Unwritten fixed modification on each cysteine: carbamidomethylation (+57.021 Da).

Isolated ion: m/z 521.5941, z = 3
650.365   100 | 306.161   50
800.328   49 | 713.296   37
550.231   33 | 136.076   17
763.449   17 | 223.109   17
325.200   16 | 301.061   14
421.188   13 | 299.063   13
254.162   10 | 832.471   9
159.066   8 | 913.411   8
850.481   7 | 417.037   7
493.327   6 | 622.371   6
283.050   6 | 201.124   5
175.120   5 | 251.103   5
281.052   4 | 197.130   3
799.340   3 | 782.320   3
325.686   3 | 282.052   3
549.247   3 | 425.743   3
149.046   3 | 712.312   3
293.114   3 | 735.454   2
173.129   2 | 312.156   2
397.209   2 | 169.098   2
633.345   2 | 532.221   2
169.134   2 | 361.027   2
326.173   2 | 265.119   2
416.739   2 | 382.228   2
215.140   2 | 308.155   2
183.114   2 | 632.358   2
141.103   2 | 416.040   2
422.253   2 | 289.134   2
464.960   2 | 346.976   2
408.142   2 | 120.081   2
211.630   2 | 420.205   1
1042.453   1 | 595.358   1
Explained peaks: 136.076 -> imm. Y; 141.103 -> int. PA-CO; 169.098 -> int. PA; 169.134 -> int. PV-CO; 173.129 -> int. IS-CO; 175.120 -> y1; 183.114 -> int. IS-H2O; 197.130 -> int. PV; 201.124 -> int. IS; 211.630 -> b4^2; 223.109 -> int. SY-CO; 251.103 -> int. SY; 254.162 -> b2; 265.119 -> int. YE-CO; 289.134 -> y2-NH3; 293.114 -> int. YE; 306.161 -> y2; 325.200 -> b3; 325.686 -> b6^2; 326.173 -> int. PVE; 382.228 -> b7^2; 397.209 -> int. APVE; 408.142 -> int. YEN(deam); 416.739 -> b8-H2O^2; 421.188 -> y3; 422.253 -> b4; 425.743 -> b8^2; 532.221 -> y4-H2O; 550.231 -> y4; 622.371 -> a6; 632.358 -> b6-H2O; 650.365 -> b6; 713.296 -> y5; 735.454 -> a7; 763.449 -> b7; 782.320 -> y6-H2O; 800.328 -> y6; 832.471 -> b8-H2O; 850.481 -> b8; 913.411 -> y7; 1042.453 -> y8
Possible identities:
  RPAPVEISYEN(deam)MR - firm, 99%
Calculated monoisotopic mass: 1561.7559 Da | Precursor mass error: +2.9 ppm | Bonds covered: 11 of 12 | Protein: Protein tyrosine phosphatase type IVA 2 (PTP4A2, Q12974) | Location: 3-15 | Taxon: Homo sapiens | Precursor neutral mass: 1561.760 Da | Order not fixed by the main ion series: R1-P2

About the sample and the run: The sample derives from Homo sapiens. Note that fragmentation was by HCD.